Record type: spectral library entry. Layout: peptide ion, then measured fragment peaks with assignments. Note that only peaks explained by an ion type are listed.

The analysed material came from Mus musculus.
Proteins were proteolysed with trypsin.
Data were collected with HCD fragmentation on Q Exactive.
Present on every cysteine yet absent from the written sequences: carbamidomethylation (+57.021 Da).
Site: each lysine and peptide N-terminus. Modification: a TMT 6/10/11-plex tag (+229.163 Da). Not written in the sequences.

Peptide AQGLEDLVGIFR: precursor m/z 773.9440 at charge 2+
120.081	26	imm F
158.093	13	y1-NH3
175.119	36	y1
230.170	100	tag ion
273.213	27	a1
301.208	41	b1
305.161	18	y2-NH3
322.188	7	y2
429.266	22	b2
475.266	7	y4-NH3
486.288	20	b3
492.293	9	y4
571.379	8	a4
599.372	16	b4
704.446	67	y6
728.413	14	b5
819.473	8	y7
843.441	70	b6
956.527	21	b7
1055.592	9	b8
1112.617	15	b9
1229.656	6	y11-NH3
Posterior probability: 99%